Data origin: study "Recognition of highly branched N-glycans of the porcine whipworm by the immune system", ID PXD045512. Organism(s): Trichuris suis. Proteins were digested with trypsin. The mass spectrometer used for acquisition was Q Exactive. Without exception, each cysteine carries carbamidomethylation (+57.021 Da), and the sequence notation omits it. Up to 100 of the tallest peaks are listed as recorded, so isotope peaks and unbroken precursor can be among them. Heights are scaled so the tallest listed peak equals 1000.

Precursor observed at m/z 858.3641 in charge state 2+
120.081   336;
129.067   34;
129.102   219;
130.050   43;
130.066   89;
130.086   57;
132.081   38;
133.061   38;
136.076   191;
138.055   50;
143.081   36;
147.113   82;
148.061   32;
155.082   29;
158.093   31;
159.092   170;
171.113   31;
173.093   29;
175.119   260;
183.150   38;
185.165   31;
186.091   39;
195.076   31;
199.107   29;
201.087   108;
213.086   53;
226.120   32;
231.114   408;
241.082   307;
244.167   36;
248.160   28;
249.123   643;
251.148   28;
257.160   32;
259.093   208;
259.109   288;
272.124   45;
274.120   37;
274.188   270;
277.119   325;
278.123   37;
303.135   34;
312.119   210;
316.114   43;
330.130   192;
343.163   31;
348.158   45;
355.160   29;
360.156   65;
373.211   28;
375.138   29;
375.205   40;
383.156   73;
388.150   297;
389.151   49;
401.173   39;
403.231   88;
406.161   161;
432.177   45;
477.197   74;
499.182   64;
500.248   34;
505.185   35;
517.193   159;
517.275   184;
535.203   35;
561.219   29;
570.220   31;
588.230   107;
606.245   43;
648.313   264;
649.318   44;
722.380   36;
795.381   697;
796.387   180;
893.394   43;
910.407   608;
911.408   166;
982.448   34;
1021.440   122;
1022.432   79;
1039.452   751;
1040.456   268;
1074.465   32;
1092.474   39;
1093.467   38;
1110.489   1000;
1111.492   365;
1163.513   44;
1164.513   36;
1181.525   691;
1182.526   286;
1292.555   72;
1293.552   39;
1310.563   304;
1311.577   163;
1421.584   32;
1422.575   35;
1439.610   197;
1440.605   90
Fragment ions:
120.081 → imm. F
143.081 → int(AA)
158.093 → y1-NH3
173.093 → int(EA-CO)
175.119 → y1
201.087 → int(EA)
241.082 → int(EE-H2O)
249.123 → a2
257.160 → y2-NH3
259.093 → int(EE)
259.109 → b2-H2O
272.124 → int(EAA)
274.188 → y2
277.119 → b2
278.123 → b2 isotope
312.119 → int(EEA-H2O)
316.114 → int(AED)
330.130 → int(EEA)
343.163 → int(NEV)
388.150 → b3-H2O
389.151 → b3-H2O isotope
403.231 → y3
406.161 → b3
477.197 → int(FEEA)
500.248 → y4-NH3
517.193 → b4-H2O
517.275 → y4
535.203 → b4
588.230 → b5-H2O
606.245 → b5
648.313 → y5
649.318 → y5 isotope
795.381 → y6
796.387 → y6 isotope
910.407 → y7
911.408 → y7 isotope
1021.440 → y8-H2O
1039.452 → y8
1040.456 → y8 isotope
1092.474 → y9-H2O
1110.489 → y9
1111.492 → y9 isotope
1163.513 → y10-H2O
1164.513 → y10-H2O isotope
1181.525 → y10
1182.526 → y10 isotope
1292.555 → y11-H2O
1293.552 → y11-H2O isotope
1310.563 → y11
1311.577 → y11 isotope
1422.575 → y12-NH3
1439.610 → y12
1440.605 → y12 isotope
Suggested sequence: EFEEAAEDFMNEVR
Estimated confidence: 0.99
PTMs: none | Molecular formula: C73H106N18O28S | Calculated mass: 1714.7145 Da | Error: -0.5 ppm | Matched intensity: 80% | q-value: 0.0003 | Stretches of unproven order: E1-F2